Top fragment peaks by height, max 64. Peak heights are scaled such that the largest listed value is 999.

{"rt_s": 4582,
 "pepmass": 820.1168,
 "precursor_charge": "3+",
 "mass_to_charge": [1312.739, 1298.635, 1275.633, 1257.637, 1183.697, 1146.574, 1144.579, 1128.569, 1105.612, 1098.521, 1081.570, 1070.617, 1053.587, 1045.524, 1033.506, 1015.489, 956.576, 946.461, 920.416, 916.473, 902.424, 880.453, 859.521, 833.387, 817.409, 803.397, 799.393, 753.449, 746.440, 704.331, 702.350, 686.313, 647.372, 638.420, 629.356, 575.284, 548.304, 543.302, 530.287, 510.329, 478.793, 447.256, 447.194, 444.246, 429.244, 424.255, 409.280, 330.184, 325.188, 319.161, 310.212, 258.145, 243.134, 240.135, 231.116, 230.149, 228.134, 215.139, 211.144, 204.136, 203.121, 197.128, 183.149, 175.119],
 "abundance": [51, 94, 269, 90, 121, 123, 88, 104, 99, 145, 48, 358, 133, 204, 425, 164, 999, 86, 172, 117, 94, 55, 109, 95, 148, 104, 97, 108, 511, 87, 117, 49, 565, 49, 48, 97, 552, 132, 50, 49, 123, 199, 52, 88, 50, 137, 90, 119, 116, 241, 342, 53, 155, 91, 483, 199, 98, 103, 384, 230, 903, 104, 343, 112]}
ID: MVVEKDMSLLEINPLVVTKDGK
ID confidence: confident
Mods: none; Calculated mass: 2457.3223 Da; Precursor mass error: +2.6 ppm; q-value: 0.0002; Measured neutral mass: 2457.329 Da
Labelled peaks: internal-PL-CO = 183.149 | a2+ = 203.121 | y2+ = 204.136 | internal-PL = 211.144 | internal-LE-CO = 215.139 | internal-IN = 228.134 | internal-TK = 230.149 | b2+ = 231.116 | internal-EK-H2O = 240.135 | internal-LE = 243.134 | internal-EK = 258.145 | internal-PLV = 310.212 | y3+ = 319.161 | internal-INP = 325.188 | b3+ = 330.184 | internal-PLVV = 409.280 | internal-NPLV = 424.255 | y4-H2O+ = 429.244 | internal-VTKD = 444.246 | y4+ = 447.256 | y9++ = 478.793 | internal-PLVVT = 510.329 | y5-H2O+ = 530.287 | y5+ = 548.304 | y6-H2O+ = 629.356 | internal-PLVVTK = 638.420 | y6+ = 647.372 | b6+ = 702.350 | y7+ = 746.440 | b7+ = 833.387 | y8+ = 859.521 | b8+ = 920.416 | y9+ = 956.576 | b9-H2O+ = 1015.489 | b9+ = 1033.506 | y10-NH3+ = 1053.587 | y10+ = 1070.617 | y20-H2O++ = 1105.612 | b10-H2O+ = 1128.569 | y11+ = 1183.697 | b11+ = 1275.633 | y12+ = 1312.739

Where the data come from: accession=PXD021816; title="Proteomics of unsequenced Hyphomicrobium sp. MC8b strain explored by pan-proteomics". This one is from Hyphomicrobium sp. MC8b. Conditions of this sample: strain: MC8b; material: cells; medium: mineral minimal medium; time: exponential phase; genome: PRJEB40967. The proteins underwent trypsin digestion. What were the spectra measured on? Q Exactive HF.